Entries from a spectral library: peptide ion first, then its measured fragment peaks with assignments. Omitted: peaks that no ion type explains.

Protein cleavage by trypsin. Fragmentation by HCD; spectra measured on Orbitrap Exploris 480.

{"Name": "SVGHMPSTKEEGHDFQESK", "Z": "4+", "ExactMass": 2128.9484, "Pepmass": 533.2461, "productMz": [101.071, 102.055, 110.072, 129.103, 130.087, 147.113, 159.113, 167.095, 187.108, 195.089, 234.145, 326.129, 381.189, 474.216, 486.720, 486.970, 511.487, 511.737, 512.232, 540.249, 583.931, 603.257, 629.623, 638.316, 648.625, 667.308, 753.343, 761.345, 800.869, 809.872, 866.395, 875.394], "height": [6, 24, 13, 38, 7, 10, 100, 7, 18, 40, 21, 21, 5, 8, 14, 16, 5, 7, 8, 5, 5, 7, 7, 8, 31, 5, 11, 6, 5, 38, 6, 17], "ann": ["imm. Q", "imm. E", "imm. H", "y1-H2O", "y1-NH3", "y1", "a2", "internal-GH-CO", "b2", "internal-GH", "y2", "internal-GHM", "b4", "y8++", "y17++++", "y17++++ iso1", "y18++++", "y18++++ iso1", "b5", "y14+++", "y15+++", "y10++", "y16+++", "y5", "y17+++", "y11++", "y6", "y13++", "y14-H2O++", "y14++", "y15-H2O++", "y15++"]}
Conf.: 99%

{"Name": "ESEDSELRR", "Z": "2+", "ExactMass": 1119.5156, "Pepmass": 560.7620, "productMz": [102.055, 112.087, 175.119, 189.087, 199.071, 217.082, 245.077, 314.194, 328.115, 330.693, 332.108, 388.207, 427.278, 443.142, 444.306, 452.727, 461.151, 487.735, 496.244, 530.173, 551.760, 556.319, 643.354, 660.382, 758.379, 775.406, 887.418, 928.404, 946.412, 974.453], "height": [14, 5, 20, 4, 8, 10, 5, 3, 3, 56, 2, 12, 4, 3, 5, 3, 2, 1, 24, 2, 100, 3, 6, 3, 9, 2, 4, 2, 8, 2], "ann": ["a1", "imm. R-NH3", "y1", "a2", "b2-H2O", "b2", "internal-ED", "y2-NH3", "b3-H2O", "y5++", "internal-SED", "y6++", "y3-NH3", "b4-H2O", "y3", "y7++", "b4", "y8-NH3++", "y8++", "b5-H2O", "parent-H2O++", "y4-NH3", "y5-NH3", "y5", "y6-NH3", "y6", "y7-NH3", "b8-H2O", "b8", "y8-NH3"]}
Conf.: 99%

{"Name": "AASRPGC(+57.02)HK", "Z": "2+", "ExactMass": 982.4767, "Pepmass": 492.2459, "productMz": [101.108, 110.071, 115.087, 129.103, 130.087, 133.043, 143.082, 147.113, 266.160, 284.172, 386.215, 412.697, 419.190, 421.212, 456.728, 483.241, 540.290, 598.278, 672.326, 700.320, 809.384, 824.391, 837.379, 841.410, 912.450], "height": [13, 73, 23, 54, 24, 17, 15, 45, 9, 18, 22, 5, 21, 8, 13, 100, 6, 26, 14, 46, 23, 7, 58, 18, 8], "ann": ["imm. K", "imm. H", "a2", "y1-H2O", "y1-NH3", "imm. C(cam)", "b2", "y1", "y2-H2O", "y2", "b4", "y7-NH3++", "b8++", "y7++", "y8++", "parent-H2O++", "b6", "y5", "a7", "b7", "a8", "y7-NH3", "b8", "y7", "y8"]}
Conf.: 99%

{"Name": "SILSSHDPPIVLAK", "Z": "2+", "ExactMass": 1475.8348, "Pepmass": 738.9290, "productMz": [110.072, 129.103, 130.087, 147.113, 173.129, 200.139, 201.124, 213.160, 218.150, 253.093, 314.208, 331.234, 340.125, 401.245, 407.267, 427.157, 430.303, 458.731, 467.735, 495.293, 520.349, 524.278, 538.810, 573.813, 582.326, 597.336, 607.320, 625.332, 638.867, 640.444, 729.922, 837.412, 852.522, 989.581, 1019.553, 1047.549, 1076.613, 1146.617, 1163.643, 1259.703, 1276.733, 1330.739], "height": [30, 77, 25, 65, 78, 16, 100, 8, 78, 12, 26, 51, 9, 8, 11, 18, 28, 9, 26, 33, 11, 17, 24, 33, 51, 16, 13, 20, 90, 8, 22, 13, 51, 39, 9, 71, 32, 89, 51, 41, 21, 28], "ann": ["imm. H", "y1-H2O", "y1-NH3", "y1", "a2", "y2-H2O", "b2", "internal-IV", "y2", "internal-HD", "b3", "y3", "internal-SHD", "b4", "internal-PPIV", "internal-SSHD", "y4", "b9-H2O++", "b9++", "y9++", "internal-PPIVL", "b10++", "y10++", "b11++", "y11++", "a6", "b6-H2O", "b6", "y12++", "y6", "parent-H2O++", "b8", "y8", "y9", "a10", "b10", "y10", "b11", "y11", "b12", "y12", "b13"]}
Conf.: 98%